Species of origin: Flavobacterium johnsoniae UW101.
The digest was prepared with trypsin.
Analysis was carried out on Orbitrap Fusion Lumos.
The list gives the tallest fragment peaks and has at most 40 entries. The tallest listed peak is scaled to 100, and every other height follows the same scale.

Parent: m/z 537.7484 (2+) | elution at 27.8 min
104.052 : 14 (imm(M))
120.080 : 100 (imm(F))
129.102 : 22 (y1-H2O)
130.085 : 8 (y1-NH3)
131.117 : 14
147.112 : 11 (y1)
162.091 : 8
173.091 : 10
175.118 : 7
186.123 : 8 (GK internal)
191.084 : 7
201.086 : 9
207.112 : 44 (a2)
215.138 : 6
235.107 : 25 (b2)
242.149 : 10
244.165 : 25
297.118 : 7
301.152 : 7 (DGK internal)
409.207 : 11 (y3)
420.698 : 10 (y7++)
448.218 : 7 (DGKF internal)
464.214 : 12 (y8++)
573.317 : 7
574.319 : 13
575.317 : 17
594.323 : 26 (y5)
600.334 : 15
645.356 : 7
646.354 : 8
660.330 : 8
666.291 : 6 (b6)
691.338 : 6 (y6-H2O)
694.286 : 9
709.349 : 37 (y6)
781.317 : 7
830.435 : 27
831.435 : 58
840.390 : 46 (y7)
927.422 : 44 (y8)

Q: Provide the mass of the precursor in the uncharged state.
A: 1073.482 Da, which is the difference m/z − 1.00728 multiplied by 2.

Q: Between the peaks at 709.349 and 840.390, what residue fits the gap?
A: The gap amounts to 131.041; the matching residue is methionine (M) at residue mass 131.040.

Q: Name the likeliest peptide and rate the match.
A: FSMDGKFDK [near certain, 99%]